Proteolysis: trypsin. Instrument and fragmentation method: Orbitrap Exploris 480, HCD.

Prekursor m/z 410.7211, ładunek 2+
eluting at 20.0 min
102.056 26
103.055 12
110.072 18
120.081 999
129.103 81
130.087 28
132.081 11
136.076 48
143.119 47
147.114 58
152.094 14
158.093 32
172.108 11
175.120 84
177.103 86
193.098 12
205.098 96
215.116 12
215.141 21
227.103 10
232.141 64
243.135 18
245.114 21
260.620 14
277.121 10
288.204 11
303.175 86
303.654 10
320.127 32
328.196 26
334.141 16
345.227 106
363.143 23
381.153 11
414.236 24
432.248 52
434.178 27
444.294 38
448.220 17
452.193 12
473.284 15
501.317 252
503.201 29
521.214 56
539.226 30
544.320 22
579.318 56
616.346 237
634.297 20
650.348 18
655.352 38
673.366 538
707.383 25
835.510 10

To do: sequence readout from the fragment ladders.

The neutral mass of the precursor (m/z 410.7211, 2+) is 819.428 Da.

y ions, from the C-terminus, starting at water plus a proton (19.018):
y1 175.120: +156.102 = R
y2 288.204: +113.084 = L/I
y3 345.227: +57.023 = G
y4 444.294: +99.067 = V
y5 501.317: +57.023 = G
y6 616.346: +115.029 = D
y7 673.366: +57.020 = G
Spacing between the final y ion and MH+: 147.07 = F

b series read N-terminus first; origin at a proton (1.007):
b2 205.098: +204.091 = maybe F + G; order not shown
b3 320.127: +115.029 = D

The peptide matched here is FGDGVGLR; its mass is calculated as 819.424 Da. These steps cannot tell L from I.

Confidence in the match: 0.99
Fragment matches:
- immonium F, 120.081
- y1-17, 158.093
- y1, 175.120
- a2, 177.103
- b2, 205.098
- y2, 288.204
- b3, 320.127
- y3-17, 328.196
- y3, 345.227
- y4, 444.294
- y5, 501.317
- y6, 616.346
- y7-18, 655.352
- y7, 673.366